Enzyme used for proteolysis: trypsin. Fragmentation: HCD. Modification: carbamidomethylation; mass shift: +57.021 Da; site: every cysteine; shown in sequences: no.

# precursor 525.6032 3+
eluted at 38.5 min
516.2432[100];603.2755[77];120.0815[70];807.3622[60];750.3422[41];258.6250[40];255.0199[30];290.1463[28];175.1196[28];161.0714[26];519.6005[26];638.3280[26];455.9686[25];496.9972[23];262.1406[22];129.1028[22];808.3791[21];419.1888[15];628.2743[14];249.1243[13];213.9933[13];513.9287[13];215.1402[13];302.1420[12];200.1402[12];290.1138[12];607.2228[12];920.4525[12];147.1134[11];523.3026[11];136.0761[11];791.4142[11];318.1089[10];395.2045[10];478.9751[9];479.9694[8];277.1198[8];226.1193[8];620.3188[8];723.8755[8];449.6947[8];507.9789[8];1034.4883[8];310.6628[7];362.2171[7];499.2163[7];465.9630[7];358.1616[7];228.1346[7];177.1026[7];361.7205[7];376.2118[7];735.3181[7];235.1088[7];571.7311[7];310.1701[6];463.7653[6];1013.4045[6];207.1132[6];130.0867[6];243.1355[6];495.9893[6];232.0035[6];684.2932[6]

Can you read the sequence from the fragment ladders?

Precursor m/z = 525.6032, charge = 3+, neutral mass = 1573.788 Da.

y ladder from the C-terminus, baseline water + proton = 19.018:
y1 175.1196: +156.1018 = R
y2 290.1463: +115.0267 = D
y3 419.1888: +129.0425 = E
y4 516.2432: +97.0544 = P
y5 603.2755: +87.0323 = S
y6 750.3422: +147.0667 = F
y7 807.3622: +57.0200 = G
y8 920.4525: +113.0903 = L/I
y9 1034.4883: +114.0358 = N
Last y ion to whole peptide (MH+): 540.31 = residues not identified by this step

So far the sequence reads [gap 540.31]NLGFSPEDR, with masses in place of the unread parts. Any L could be I.

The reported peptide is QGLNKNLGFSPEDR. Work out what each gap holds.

QGLNK accounts for the 540.31 gap (calc. 540.302).
Peptide mass: 1573.785 Da (calculated).

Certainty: firm
Annotated peaks: imm. F at 120.0815 | y_1 at 175.1196 | int(LN-CO) at 200.1402 | int(FS-CO) at 207.1132 | int(LN) at 228.1346 | int(FS) at 235.1088 | y_4++ at 258.6250 | y_2 at 290.1463 | y_5++ at 302.1420 | b_7-NH3++ at 376.2118 | b_4-H2O at 395.2045 | y_3 at 419.1888 | y_4-NH3 at 499.2163 | y_4 at 516.2432 | precursor-H2O+++ at 519.6005 | b_5-H2O at 523.3026 | y_5 at 603.2755 | b_6-NH3 at 638.3280 | y_13++ at 723.8755 | y_6 at 750.3422 | y_7 at 807.3622 | y_8 at 920.4525 | y_9 at 1034.4883